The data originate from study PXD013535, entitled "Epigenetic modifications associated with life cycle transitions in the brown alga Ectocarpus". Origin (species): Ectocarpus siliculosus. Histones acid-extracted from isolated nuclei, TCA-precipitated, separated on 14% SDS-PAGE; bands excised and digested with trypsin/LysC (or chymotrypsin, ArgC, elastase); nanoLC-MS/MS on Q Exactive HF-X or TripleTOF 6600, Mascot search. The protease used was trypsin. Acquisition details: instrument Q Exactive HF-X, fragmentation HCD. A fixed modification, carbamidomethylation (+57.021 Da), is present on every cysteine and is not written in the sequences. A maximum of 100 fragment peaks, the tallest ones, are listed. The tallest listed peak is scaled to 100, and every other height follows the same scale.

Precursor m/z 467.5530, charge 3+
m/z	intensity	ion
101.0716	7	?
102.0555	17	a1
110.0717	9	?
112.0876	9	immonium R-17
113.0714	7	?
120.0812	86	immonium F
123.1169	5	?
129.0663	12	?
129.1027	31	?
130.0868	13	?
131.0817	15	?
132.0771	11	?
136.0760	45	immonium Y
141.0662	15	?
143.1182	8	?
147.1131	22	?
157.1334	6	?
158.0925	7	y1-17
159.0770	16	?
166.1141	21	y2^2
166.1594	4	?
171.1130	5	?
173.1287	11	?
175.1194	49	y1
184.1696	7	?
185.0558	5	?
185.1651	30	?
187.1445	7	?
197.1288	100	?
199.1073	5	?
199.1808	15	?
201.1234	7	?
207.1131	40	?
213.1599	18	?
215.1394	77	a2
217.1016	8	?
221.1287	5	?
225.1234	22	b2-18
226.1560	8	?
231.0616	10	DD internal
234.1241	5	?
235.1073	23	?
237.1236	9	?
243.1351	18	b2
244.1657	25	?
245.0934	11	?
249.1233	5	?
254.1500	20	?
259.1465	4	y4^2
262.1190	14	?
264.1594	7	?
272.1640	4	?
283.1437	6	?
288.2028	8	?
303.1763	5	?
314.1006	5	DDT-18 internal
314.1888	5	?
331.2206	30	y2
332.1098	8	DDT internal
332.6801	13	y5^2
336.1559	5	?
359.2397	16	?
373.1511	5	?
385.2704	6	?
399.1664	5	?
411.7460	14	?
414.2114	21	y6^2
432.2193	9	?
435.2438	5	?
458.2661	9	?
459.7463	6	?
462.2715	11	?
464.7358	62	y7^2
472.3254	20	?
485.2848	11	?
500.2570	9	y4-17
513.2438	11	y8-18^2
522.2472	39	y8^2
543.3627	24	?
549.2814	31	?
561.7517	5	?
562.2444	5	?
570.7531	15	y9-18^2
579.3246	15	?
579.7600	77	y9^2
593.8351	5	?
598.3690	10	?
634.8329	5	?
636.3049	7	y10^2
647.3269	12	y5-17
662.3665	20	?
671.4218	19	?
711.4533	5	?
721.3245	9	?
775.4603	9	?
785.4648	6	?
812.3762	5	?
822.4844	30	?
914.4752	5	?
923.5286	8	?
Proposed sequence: ELDDTYFADRR
Chance of being right: 99%
Chemical formula: C60H89N17O22 | Theoretical neutral mass: 1399.6368 Da | Error: +0.3 ppm | Share of listed intensity explained: 42% | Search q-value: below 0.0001 | Source protein: Similar to arginine/serine-rich splicing factor 7 (Esi_0638_0002, D7G5E4) | Species: Ectocarpus siliculosus